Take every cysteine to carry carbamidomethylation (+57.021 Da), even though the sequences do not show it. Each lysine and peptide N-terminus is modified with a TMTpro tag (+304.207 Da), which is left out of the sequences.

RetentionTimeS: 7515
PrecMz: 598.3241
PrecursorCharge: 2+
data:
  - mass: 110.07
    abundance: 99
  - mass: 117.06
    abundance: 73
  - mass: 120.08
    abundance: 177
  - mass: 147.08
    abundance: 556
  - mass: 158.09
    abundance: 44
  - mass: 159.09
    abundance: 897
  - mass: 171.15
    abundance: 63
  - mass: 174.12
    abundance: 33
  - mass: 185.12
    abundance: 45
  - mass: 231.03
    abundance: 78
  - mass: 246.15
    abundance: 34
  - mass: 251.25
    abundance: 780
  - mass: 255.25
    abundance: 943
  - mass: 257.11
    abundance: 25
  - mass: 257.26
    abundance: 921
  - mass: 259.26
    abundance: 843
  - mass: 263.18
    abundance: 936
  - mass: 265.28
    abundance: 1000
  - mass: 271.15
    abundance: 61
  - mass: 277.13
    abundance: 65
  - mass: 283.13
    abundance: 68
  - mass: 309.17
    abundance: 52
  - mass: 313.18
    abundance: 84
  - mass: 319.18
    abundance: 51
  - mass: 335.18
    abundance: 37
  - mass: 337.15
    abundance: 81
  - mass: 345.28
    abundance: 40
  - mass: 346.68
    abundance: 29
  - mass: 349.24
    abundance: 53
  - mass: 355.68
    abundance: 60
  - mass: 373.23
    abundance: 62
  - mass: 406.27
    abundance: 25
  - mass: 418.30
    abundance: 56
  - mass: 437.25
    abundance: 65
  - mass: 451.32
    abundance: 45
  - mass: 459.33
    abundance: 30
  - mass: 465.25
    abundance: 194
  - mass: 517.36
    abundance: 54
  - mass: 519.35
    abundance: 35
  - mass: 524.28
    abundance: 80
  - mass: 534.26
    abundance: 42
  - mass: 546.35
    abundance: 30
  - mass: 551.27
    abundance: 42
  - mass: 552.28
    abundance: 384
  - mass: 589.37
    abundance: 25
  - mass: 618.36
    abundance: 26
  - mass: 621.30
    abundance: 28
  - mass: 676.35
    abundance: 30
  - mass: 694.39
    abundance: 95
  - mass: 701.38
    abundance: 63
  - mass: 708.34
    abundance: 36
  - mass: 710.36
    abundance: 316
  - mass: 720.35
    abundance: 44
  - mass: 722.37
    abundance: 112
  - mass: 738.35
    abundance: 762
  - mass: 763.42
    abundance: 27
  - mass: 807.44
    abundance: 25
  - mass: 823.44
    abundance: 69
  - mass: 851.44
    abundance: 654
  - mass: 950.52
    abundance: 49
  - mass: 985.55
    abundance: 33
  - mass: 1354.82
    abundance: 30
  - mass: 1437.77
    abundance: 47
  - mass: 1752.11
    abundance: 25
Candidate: CSWLVVQ
Conf.: 98%
Modified residues: only the fixed ones; Monoisotopic mass: 1194.6392 Da; Precursor mass error: -4.6 ppm; Explained intensity: 34%; Protein match: Farnesyl pyrophosphate synthase (Fdps, A0A9J7HAE3); Position in protein: 334-340; Protein's organism: Cricetulus griseus; Peptide ends: one end was not made by the enzyme; Order not shown by the fragments: none
Peak assignments: 147.08 (y1), 159.09 (W immonium), 246.15 (y2), 437.25 (a1), 465.25 (b1), 524.28 (a2), 534.26 (b2-18), 552.28 (b2), 710.36 (a3), 720.35 (b3-18), 738.35 (b3), 851.44 (b4), 950.52 (b5)

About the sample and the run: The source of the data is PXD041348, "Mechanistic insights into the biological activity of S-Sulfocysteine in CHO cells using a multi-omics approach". Taxon: Cricetulus griseus. The peptides result from digestion with trypsin. Mass spectrometer used: timsTOF Pro.